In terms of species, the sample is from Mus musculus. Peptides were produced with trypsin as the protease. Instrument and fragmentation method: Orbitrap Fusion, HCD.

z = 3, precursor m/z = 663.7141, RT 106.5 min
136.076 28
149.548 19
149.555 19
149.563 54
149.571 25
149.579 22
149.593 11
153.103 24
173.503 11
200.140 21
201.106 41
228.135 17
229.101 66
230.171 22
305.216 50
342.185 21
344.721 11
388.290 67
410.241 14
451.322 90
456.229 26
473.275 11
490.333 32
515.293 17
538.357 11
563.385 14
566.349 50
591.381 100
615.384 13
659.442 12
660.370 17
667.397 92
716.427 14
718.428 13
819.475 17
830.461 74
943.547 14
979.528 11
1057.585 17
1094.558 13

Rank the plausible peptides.
TGK[+304.2071]PMINLYTDK[+304.2071], probability 99%

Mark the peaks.
- 136.076: immonium Y
- 200.140: IN-CO internal
- 201.106: PM-CO internal
- 228.135: IN internal
- 229.101: PM internal
- 305.216: whole tag
- 342.185: PMI internal
- 344.721: b4²⁺
- 410.241: b5²⁺
- 451.322: y1
- 456.229: PMIN internal
- 490.333: GK[+304.2071] internal
- 515.293: b7-NH3²⁺
- 563.385: a3
- 566.349: y2
- 591.381: b3
- 667.397: y3
- 718.428: GK[+304.2071]PM internal
- 819.475: b5
- 830.461: y4
- 943.547: y5
- 1057.585: y6

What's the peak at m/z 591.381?
The ion at m/z 591.381 is b3, corresponding to the first 3 residues (TGK), charge 1+.

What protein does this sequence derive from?
TAF15 RNA polymerase II, TATA box binding protein (TBP)-associated factor (Taf15, Q8BQ46), residues 264 to 275.

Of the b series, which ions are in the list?
b3, b4 and b5.